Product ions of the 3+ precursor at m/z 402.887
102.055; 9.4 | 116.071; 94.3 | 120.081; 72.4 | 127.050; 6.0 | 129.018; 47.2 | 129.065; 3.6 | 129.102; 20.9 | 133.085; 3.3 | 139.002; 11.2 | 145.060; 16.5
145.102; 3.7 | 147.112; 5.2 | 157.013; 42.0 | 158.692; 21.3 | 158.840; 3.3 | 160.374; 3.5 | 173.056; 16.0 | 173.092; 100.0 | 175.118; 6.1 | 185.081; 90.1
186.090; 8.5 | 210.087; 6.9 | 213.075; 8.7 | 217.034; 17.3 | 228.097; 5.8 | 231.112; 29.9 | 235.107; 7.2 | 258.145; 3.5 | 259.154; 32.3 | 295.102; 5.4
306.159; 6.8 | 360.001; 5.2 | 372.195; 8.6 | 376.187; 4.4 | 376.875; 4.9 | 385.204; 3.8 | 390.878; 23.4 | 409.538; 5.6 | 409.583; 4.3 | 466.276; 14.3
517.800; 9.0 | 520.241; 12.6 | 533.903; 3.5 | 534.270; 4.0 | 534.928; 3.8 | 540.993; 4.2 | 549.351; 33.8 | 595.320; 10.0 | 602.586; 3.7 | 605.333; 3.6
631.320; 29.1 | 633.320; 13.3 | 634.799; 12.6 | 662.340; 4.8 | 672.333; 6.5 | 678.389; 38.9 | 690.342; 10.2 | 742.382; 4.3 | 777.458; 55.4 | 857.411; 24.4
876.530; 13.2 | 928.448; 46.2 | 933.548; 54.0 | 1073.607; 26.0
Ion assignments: imm. E 102.055, imm. F 120.081, y1-H2O 129.102, a2 145.060, y1 147.112, b2 173.056, internal TGV 258.145, internal VEF 376.187, internal GVVE 385.204, y9^2+ 517.800, y4 549.351, y5 678.389, y6 777.458, y7 876.530, y8 933.548, y10-H2O 1073.607
Top hit: DGTGVVEFVRK, probability 99%
Modified residues: none
Chemical formula: C53H87N15O17
Theoretical neutral mass: 1205.6404 Da
Bond coverage: 7 of 10
Protein: Serine/arginine-rich splicing factor 1 (SRSF1, Q07955)
Location: 155-165
Taxon: Homo sapiens
Precursor neutral mass: 1205.639 Da
Order taken from the database: D1-G2, F8-R10

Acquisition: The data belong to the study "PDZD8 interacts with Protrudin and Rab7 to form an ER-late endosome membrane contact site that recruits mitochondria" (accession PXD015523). The biological material was derived from Homo sapiens. Sample conditions: strain: HCT116; material: cells; treatment: DSP crosslinking; extract: immunoprecipitation, on-bead tryptic digest. Proteins were digested with trypsin. Mass spectrometer used: Q Exactive Plus. Peaks come from MaxQuant's processed lists, in which most multiply charged fragments are given as 1+.